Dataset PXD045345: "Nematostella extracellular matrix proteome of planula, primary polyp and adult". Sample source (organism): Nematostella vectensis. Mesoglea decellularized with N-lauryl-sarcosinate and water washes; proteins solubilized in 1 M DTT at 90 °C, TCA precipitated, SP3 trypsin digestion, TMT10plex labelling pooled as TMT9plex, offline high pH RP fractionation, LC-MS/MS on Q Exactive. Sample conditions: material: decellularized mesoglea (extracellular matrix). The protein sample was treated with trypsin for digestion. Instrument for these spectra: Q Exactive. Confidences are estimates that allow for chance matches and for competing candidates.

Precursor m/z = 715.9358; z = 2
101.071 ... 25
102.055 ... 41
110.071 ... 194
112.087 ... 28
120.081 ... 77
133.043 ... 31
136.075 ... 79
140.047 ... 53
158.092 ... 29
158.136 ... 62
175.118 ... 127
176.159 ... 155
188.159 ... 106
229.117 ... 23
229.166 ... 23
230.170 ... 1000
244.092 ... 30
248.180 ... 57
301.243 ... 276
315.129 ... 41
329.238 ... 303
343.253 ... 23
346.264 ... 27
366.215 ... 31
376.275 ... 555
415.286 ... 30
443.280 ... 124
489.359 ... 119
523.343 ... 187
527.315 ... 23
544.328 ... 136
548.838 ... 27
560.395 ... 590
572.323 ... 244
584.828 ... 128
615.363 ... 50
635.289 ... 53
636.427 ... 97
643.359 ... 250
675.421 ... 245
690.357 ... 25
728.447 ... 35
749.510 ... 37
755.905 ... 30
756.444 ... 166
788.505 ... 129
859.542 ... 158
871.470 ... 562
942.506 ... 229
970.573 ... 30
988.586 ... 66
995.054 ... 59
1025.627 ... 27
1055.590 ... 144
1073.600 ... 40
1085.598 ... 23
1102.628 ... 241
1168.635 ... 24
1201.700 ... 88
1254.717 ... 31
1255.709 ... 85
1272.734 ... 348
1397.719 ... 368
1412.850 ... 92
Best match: [TMT6plex]-VNQ[Deamidated]AIDALK[TMT6plex] [secure]
Modifications: a TMT 6/10/11-plex tag on the N-terminus, deamidation on Q3 and a TMT 6/10/11-plex tag on K9
Monoisotopic mass: 1429.8546 Da
Mass error: +1.7 ppm
Bond coverage: 8 of 8
Order not shown by the fragments: none
Identified fragments: 230.170 (intact tag) | 560.395 (y3) | 871.470 (b6) | 376.275 (y1) | 329.238 (b1) | 301.243 (a1) | 643.359 (b4) | 675.421 (y4) | 572.323 (b3) | 1102.628 (y8) | 942.506 (b7) | 756.444 (b5) | 859.542 (y6) | 1055.590 (b8) | 544.328 (a3) | 788.505 (y5) | 443.280 (b2) | 489.359 (y2) | 988.586 (y7) | 615.363 (a4) | 315.129 (int. NQ[Deamidated]A) | 728.447 (a5) | 415.286 (a2) | 244.092 (int. NQ[Deamidated]) | 970.573 (y7-H2O) | 229.117 (int. ID) | 1085.598 (y8-NH3)